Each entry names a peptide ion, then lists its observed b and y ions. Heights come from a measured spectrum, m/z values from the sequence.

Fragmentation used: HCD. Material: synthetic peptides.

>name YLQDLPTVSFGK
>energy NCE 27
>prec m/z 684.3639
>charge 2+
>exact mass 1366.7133
m/z          RA           assignment
147.1128     0.01         y1
204.1343     0.07         y2
277.1547     0.34         b2
351.2027     0.07         y3
368.2054     0.14         y7(2+)
405.2133     0.13         b3
424.7475     0.01         y8(2+)
438.2347     0.24         y4
520.2402     0.24         b4
546.2902     0.19         y10(2+)
602.8323     0.05         y11(2+)
633.3243     0.10         b5
638.3508     0.04         y6
735.4036     1.00         y7
848.4876     0.18         y8
963.5146     0.40         y9
1091.5731    0.35         y10
1204.6572    0.02         y11
//

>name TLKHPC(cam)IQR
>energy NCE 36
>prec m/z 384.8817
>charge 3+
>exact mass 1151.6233
m/z          RA           assignment
175.1190     0.24         y1
303.1775     0.07         y2
337.1761     0.17         y5(2+)
405.7056     0.05         y6(2+)
416.2616     0.27         y3
576.2922     0.52         y4
673.3450     1.00         y5
810.4039     0.07         y6
//

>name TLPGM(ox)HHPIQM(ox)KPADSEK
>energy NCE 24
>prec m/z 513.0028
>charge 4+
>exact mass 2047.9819
m/z          RA           assignment
215.1390     0.11         b2
363.1874     0.01         y3
612.2906     1.00         y16(3+)
630.3187     0.03         y11(2+)
646.3043     0.02         y6
//

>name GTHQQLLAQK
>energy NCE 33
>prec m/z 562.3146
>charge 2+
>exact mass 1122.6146
m/z          RA           assignment
147.1128     0.51         y1
159.0764     0.04         b2
275.1714     0.25         y2
296.1353     0.33         b3
333.1719     0.07         b6(2+)
346.2085     0.50         y3
389.7140     0.04         b7(2+)
424.1939     0.26         b4
459.2926     0.25         y4
483.2800     1.00         y8(2+)
489.2618     0.01         b9(2+)
533.8038     0.10         y9(2+)
552.2525     0.38         b5
572.3766     0.21         y5
665.3365     0.54         b6
700.4352     0.25         y6
778.4206     0.36         b7
828.4938     0.45         y7
849.4577     0.38         b8
965.5527     0.10         y8
977.5163     0.10         b9
//

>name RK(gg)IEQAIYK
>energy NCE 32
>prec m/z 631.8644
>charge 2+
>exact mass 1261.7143
m/z          RA           assignment
147.1128     0.32         y1
310.1761     0.79         y2
385.2194     0.08         b5(2+)
420.7379     0.28         b6(2+)
423.2602     0.08         y3
477.2800     0.09         b7(2+)
494.2973     0.04         y4
512.3303     0.04         b3
622.3559     0.03         y5
641.3729     0.12         b4
769.4315     0.13         b5
840.4686     0.72         b6
953.5527     1.00         b7
1116.6160    0.34         b8
//

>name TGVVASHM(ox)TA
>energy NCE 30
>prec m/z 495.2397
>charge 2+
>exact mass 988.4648
m/z          RA           assignment
159.0764     0.58         b2
191.1026     0.03         y2
258.1448     1.00         b3
338.1380     0.09         y3
357.2133     0.13         b4
366.6709     0.06         y7(2+)
416.2051     0.04         y8(2+)
428.2504     0.03         b5
450.7158     0.03         b9(2+)
475.1969     0.24         y4
562.2290     0.37         y5
633.2661     0.88         y6
732.3345     0.99         y7
799.3767     0.05         b8
831.4029     0.12         y8
888.4244     0.10         y9
//

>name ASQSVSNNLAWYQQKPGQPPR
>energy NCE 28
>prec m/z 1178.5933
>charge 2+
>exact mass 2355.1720
m/z          RA           assignment
175.1190     0.05         y1
272.1717     0.04         y2
369.2245     0.69         y3
374.1670     0.06         b4
473.2354     0.05         b5
554.3045     0.07         y5
651.3573     1.00         y6
779.4523     0.18         y7
898.9632     0.05         y15(2+)
901.4374     0.08         b9
907.5108     0.10         y8
942.4792     0.13         y16(2+)
972.4745     0.10         b10
1035.5695    0.26         y9
1091.5375    0.06         b20(2+)
1143.0747    0.04         y20(2+)
1158.5538    0.05         b11
1198.6327    0.28         y10
1321.6172    0.07         b12
1384.7120    0.28         y11
1455.7491    0.30         y12
1568.8333    0.06         y13
1577.7343    0.06         b14
1682.8761    0.08         y14
1883.9510    0.09         y16
1987.9620    0.07         b18
//

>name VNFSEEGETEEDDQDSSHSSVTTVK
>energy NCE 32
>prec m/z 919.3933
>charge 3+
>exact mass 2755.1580
m/z          RA           assignment
147.1128     0.17         y1
214.1186     1.00         b2
246.1812     0.11         y2
347.2289     0.15         y3
361.1870     0.20         b3
429.7376     0.03         y8(2+)
448.2191     0.02         b4
448.2766     0.28         y4
516.7697     0.02         y10(2+)
547.3450     0.05         y5
634.3770     0.15         y6
638.3124     0.05         y12(2+)
695.8259     0.07         y13(2+)
706.3043     0.02         b6
721.4091     0.25         y7
753.3394     0.09         y14(2+)
763.3257     0.03         b7
817.8607     0.14         y15(2+)
858.4680     0.14         y8
882.3820     0.14         y16(2+)
932.9058     0.32         y17(2+)
945.5000     0.10         y9
997.4271     0.06         y18(2+)
1025.9379    0.34         y19(2+)
1032.5320    0.20         y10
1090.4591    0.16         y20(2+)
1147.5590    0.15         y11
1154.9803    0.11         y21(2+)
1198.4965    0.17         y22(2+)
1272.0306    0.09         y23(2+)
1275.6176    0.10         y12
1390.6445    0.12         y13
1505.6714    0.11         y14
1634.7140    0.08         y15
1864.8043    0.03         y17
//

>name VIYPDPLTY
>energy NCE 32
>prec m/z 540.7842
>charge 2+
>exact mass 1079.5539
m/z          RA           assignment
182.0812     1.00         y1
213.1598     0.36         b2
283.1288     0.59         y2
376.2231     0.09         b3
473.2758     0.02         b4
493.2657     0.11         y4
588.3028     0.13         b5
685.3555     0.14         b6
705.3454     0.04         y6
798.4396     0.11         b7
868.4087     0.08         y7
899.4873     0.03         b8
//

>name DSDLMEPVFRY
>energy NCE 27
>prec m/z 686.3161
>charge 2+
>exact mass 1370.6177
m/z          RA           assignment
203.0663     0.05         b2
318.0932     0.52         b3
338.1823     0.07         y2
341.1896     0.02         y5(2+)
431.1772     0.26         b4
485.2507     0.07         y3
562.2177     0.09         b5
584.3191     0.02         y4
681.3719     1.00         y5
691.2603     0.08         b6
810.4145     0.56         y6
941.4550     0.58         y7
1054.5391    0.09         y8
1169.5659    0.05         y9
//

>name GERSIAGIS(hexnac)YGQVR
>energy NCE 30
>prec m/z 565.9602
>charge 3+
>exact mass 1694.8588
m/z          RA           assignment
175.1190     0.35         y1
343.1725     0.12         b3
459.2674     0.86         y4
537.7749     0.12         b9(2+)
614.3256     0.22         b6
622.3307     0.58         y5
671.3471     0.33         b7
677.3541     0.07         y11(2+)
784.4312     1.00         b8
//

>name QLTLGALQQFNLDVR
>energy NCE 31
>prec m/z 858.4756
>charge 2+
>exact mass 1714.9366
m/z          RA           assignment
175.1190     0.16         y1
242.1499     0.49         b2
274.1874     0.98         y2
343.1976     0.39         b3
389.2143     0.14         y3
456.2816     0.07         b4
502.2984     0.07         y4
513.3031     0.02         b5
566.8091     0.02         y9(2+)
584.3402     0.08         b6
616.3413     0.20         y5
687.3804     0.01         y12(2+)
697.4243     0.03         b7
763.4097     0.35         y6
891.4683     0.48         y7
1019.5269    0.70         y8
1132.6110    0.59         y9
1203.6481    0.31         y10
1260.6696    1.00         y11
1373.7535    0.31         y12
1474.8013    0.37         y13
//

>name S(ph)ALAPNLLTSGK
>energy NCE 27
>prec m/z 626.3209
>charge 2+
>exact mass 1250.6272
m/z          RA           assignment
239.0428     0.07         b2
291.1663     0.03         y3
352.1268     0.51         b3
392.2140     0.05         y4
415.2425     0.14         y8(2+)
423.1639     0.05         b4
450.7611     0.08         y9(2+)
505.2980     0.04         y5
507.3031     0.01         y10(2+)
618.3821     0.01         y6
732.4250     0.02         y7
829.4778     1.00         y8
900.5149     0.74         y9
1013.5990    0.06         y10
//

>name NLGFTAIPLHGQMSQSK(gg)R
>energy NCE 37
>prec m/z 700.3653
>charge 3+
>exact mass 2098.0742
m/z          RA           assignment
175.1190     0.22         y1
228.1343     0.73         b2
285.1557     0.25         b3
417.2568     0.05         y2
504.2889     0.08         y3
586.7831     0.68         y9(2+)
632.3475     0.06         y4
643.3251     0.12         y10(2+)
691.8515     0.53         y11(2+)
719.3795     0.21         y5
748.3936     0.05         y12(2+)
834.4359     0.05         y14(2+)
850.4200     0.23         y6
978.4785     0.20         y7
1035.5000    1.00         y8
1172.5590    0.34         y9
1285.6429    0.13         y10
1382.6958    0.93         y11
//